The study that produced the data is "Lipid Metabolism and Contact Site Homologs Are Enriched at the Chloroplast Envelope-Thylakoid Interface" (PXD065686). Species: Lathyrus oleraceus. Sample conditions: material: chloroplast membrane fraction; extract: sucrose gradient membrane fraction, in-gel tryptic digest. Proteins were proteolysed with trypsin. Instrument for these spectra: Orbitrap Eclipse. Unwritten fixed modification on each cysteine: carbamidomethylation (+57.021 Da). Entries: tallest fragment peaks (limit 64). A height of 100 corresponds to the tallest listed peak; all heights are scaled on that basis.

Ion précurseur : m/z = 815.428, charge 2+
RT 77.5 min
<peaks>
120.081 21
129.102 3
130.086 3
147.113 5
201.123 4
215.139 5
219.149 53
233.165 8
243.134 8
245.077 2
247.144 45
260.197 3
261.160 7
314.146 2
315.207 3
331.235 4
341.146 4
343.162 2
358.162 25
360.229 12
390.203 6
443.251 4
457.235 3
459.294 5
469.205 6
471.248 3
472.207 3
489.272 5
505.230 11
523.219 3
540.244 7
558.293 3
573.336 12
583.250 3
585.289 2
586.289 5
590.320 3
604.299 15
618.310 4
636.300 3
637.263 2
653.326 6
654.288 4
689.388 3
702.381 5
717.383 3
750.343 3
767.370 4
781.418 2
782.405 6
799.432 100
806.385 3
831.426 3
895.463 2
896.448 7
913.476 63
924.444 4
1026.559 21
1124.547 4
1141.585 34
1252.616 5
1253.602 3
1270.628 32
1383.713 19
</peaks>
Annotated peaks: {"y1 +K": 147.113, "y2 +L": 260.197, "y3 +A": 331.235, "y4 +Q": 459.294, "y5 +N": 573.336, "y6 +E": 702.381, "y7 +P": 799.432, "y8 +N": 913.476, "y9 +I": 1026.559, "y10 +D": 1141.585, "y11 +E": 1270.628, "y12 +L": 1383.713, "b2 +VF": 247.144, "b3 +L": 360.229, "b4 +E": 489.272, "b5 +D": 604.299, "b6 +I": 717.383, "b7 +N": 831.426, "y1-H2O": 129.102, "y1-NH3": 130.086, "y7-H2O": 781.418, "y7-NH3": 782.405, "y8-H2O": 895.463, "y8-NH3": 896.448, "y11-H2O": 1252.616, "y11-NH3": 1253.602, "b5-H2O": 586.289, "a2": 219.149, "a6": 689.388, "internal LE-CO": 215.139, "internal FL-CO": 233.165, "internal LE": 243.134, "internal ED": 245.077, "internal FL": 261.160, "internal NQA": 314.146, "internal NPE": 341.146, "internal DIN": 343.162, "internal LED": 358.162, "internal FLE": 390.203, "internal PENQ": 469.205, "internal LEDI": 471.248, "internal EDIN": 472.207, "internal FLED": 505.230, "internal PENQA": 540.244, "internal PENQAL": 653.326, "immonium F": 120.081}
Sequence: VFLEDINPENQALK
Certainty: high
Runners-up: none
Calculated mass: 1628.8410 Da
Bonds covered: 12 of 13
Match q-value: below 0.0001
Protein: Uncharacterized protein (KIW84_051591, A0A9D4WMH7)
Protein positions: 412-425
Species: Pisum sativum
Observed mass: 1628.841 Da
Residues whose order the peaks leave open: V1-F2